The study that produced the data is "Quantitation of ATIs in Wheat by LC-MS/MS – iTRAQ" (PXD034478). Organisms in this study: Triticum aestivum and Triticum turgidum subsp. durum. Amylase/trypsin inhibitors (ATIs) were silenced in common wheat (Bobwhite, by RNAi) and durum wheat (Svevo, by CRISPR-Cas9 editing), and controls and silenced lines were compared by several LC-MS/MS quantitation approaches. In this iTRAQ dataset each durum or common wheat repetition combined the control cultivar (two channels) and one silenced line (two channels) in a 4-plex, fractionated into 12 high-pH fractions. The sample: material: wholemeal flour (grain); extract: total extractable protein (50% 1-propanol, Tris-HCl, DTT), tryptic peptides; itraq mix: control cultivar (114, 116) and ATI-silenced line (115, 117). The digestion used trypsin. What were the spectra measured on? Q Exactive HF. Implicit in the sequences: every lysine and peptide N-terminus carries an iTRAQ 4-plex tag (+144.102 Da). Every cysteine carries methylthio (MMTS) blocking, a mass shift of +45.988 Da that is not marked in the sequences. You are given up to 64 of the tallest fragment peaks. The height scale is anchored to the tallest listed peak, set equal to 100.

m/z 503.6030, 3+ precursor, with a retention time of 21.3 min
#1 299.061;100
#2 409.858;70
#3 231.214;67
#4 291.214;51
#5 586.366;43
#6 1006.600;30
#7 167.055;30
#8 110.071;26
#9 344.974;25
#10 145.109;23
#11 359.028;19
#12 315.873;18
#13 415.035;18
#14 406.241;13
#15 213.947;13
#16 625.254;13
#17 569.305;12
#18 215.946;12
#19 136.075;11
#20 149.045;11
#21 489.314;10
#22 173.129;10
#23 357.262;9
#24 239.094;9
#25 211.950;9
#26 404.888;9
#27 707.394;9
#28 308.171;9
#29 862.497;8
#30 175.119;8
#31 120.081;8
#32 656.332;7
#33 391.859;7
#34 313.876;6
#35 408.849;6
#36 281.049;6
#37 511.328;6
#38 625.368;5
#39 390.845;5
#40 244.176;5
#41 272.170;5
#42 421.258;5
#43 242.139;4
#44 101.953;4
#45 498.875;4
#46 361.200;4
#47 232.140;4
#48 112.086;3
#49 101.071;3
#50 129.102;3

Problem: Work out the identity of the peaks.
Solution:
y1 +K	291.214
y2 +D	406.241
y3 +Y	569.305
y4 +S	656.332
b1 +V	244.176
b2 +L	357.262
b4 +PG	511.328
b5 +N	625.368
Y immonium	136.075
intact tag	145.109

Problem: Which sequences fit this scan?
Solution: VLPGNNNSYDK (very strong)

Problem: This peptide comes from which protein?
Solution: 1,4-alpha-glucan branching enzyme (TRITD_2Bv1G146930, A0A9R1RN88, Triticum turgidum), residues 682 to 692; the same sequence is also encoded elsewhere (other genes: 8).

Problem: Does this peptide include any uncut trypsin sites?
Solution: It has none.